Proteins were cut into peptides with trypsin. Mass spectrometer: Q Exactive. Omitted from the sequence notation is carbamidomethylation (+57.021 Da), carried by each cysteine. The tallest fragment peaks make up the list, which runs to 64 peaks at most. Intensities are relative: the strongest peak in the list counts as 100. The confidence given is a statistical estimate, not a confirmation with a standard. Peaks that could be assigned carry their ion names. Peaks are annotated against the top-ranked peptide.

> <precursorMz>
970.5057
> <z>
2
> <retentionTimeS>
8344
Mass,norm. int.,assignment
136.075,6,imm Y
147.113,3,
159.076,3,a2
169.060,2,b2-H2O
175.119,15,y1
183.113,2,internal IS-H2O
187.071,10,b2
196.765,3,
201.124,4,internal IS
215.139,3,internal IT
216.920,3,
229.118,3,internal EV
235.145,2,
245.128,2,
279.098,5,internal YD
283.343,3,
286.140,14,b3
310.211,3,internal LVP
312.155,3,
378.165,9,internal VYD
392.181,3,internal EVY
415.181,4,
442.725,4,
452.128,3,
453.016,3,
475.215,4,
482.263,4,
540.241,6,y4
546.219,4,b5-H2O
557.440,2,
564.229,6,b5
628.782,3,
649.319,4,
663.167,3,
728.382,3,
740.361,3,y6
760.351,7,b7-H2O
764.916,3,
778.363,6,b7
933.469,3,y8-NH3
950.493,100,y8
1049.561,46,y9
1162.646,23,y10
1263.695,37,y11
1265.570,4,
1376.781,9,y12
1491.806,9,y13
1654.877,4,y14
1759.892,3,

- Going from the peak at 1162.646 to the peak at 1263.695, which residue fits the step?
  Spacing 101.049 -> threonine (T), residue mass 101.048.

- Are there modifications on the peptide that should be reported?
  Modifications to report: none.

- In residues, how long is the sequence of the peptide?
  Length: 17 residues.

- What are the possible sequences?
  - GEVYDITLVPISISYDR | 0.99